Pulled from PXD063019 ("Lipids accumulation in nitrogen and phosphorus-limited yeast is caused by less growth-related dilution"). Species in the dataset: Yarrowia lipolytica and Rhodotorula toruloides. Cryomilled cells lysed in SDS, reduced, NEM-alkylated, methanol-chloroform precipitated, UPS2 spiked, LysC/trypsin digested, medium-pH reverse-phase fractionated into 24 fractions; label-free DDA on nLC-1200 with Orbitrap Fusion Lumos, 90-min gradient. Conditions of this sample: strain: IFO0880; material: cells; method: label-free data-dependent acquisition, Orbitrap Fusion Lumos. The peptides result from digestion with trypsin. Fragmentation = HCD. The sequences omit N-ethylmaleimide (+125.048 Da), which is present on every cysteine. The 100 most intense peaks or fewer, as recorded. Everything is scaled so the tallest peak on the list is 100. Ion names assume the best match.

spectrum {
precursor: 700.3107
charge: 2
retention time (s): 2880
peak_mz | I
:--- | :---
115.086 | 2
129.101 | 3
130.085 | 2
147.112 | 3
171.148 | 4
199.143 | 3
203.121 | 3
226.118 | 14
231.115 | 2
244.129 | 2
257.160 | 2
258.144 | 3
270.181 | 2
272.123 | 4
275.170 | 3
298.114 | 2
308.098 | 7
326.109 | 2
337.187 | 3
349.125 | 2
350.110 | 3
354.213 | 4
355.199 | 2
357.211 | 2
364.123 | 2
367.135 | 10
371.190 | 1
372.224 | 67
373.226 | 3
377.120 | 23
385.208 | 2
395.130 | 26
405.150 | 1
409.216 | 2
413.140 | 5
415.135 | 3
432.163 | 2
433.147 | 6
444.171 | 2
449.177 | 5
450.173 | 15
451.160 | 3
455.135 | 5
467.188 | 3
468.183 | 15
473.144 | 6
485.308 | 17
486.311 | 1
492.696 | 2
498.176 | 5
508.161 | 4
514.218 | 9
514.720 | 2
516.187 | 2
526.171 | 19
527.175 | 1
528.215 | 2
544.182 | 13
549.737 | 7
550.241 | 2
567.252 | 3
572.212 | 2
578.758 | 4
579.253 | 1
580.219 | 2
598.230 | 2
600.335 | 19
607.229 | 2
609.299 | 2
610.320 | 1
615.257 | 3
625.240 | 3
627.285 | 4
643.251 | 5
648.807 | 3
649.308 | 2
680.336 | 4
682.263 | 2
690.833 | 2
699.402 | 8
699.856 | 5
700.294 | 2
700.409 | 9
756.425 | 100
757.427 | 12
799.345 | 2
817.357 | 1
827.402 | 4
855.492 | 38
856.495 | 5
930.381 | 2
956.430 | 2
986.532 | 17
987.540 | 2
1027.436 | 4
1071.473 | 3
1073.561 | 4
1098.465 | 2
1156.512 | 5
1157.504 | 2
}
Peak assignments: y3 at 409.216, y5 at 609.299, y6 at 680.336, y7 at 827.402, y8 at 956.430, y9 at 1071.473, b4 at 444.171
First choice: EAQDEFAAESFR (90%)
PTMs: none
Mass error: +1.2 ppm
Share of listed intensity explained: 3%
Bond coverage: 6 of 11
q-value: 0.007
Precursor neutral mass: 1398.607 Da